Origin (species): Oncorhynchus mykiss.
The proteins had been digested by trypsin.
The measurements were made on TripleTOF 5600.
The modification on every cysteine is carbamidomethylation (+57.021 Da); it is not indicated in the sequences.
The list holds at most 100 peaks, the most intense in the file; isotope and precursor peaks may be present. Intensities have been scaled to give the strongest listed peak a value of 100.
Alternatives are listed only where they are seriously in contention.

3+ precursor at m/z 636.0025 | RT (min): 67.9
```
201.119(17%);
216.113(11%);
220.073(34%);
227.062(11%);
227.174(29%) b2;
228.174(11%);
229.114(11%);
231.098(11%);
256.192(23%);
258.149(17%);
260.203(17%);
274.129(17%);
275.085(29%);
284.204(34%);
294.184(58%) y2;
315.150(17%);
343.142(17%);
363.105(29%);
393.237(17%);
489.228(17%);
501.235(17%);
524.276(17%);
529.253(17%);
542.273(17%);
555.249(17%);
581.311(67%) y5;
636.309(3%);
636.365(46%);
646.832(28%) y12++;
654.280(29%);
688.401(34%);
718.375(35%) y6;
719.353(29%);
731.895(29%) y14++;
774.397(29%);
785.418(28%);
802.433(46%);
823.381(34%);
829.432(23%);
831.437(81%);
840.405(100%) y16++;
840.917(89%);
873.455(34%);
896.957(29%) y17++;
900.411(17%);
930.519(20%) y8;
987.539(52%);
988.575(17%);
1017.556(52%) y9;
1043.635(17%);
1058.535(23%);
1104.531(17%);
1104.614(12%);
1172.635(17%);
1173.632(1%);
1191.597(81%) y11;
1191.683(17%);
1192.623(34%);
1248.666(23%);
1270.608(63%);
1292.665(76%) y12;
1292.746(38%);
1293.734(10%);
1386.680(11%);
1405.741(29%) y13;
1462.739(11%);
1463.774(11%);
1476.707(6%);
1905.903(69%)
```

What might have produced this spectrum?
ILGCGLTSSSVLHGMVFK [0.99]

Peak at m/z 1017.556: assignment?
The signal at m/z 1017.556 is annotated y9: the last 9 residues (SVLHGMVFK), charge 1+.